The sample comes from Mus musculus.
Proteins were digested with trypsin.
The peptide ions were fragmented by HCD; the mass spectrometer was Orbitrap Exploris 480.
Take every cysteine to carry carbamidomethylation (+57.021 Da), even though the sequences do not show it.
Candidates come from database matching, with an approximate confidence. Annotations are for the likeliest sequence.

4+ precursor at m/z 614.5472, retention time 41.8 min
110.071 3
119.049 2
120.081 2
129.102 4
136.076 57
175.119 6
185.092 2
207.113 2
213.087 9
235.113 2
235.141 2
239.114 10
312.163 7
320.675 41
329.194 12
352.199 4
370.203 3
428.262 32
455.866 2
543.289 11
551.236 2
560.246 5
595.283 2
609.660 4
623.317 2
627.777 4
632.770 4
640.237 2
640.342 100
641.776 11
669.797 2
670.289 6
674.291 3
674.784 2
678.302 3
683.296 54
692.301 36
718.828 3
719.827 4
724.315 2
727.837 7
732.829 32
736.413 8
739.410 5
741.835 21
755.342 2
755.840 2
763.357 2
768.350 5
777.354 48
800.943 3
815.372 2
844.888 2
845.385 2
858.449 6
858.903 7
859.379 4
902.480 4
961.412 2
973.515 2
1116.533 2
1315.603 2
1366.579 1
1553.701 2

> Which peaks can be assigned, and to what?
immonium H 110.071
immonium Y 136.076
y_1 175.119
internal-PD-28 185.092
internal-PD 213.087
b_2 239.114
y_6^2 320.675
y_3 329.194
b_3 352.199
y_4 428.262
y_5 543.289
b_10-18^2 551.236
b_10^2 560.246
b_5 595.283
y_6-17 623.317
b_11-18^2 632.770
y_6 640.342
b_11^2 641.776
b_12-18^2 683.296
b_12^2 692.301
b_13-18^2 732.829
y_7 739.410
b_13^2 741.835
b_14-18^2 768.350
b_14^2 777.354
y_8 902.480
b_8 961.412
y_9 973.515
b_12-17 1366.579
b_14 1553.701

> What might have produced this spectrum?
THIQDNHDGTYTVAYVPDVPGR (0.99)

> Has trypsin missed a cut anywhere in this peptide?
There are none.

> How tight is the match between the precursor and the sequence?
The calculated m/z is 614.5464, so the error is +1.3 ppm.

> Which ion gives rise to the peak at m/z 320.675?
Ion y_6^2 is the peak at m/z 320.675: the last 6 residues (PDVPGR), charge 2+.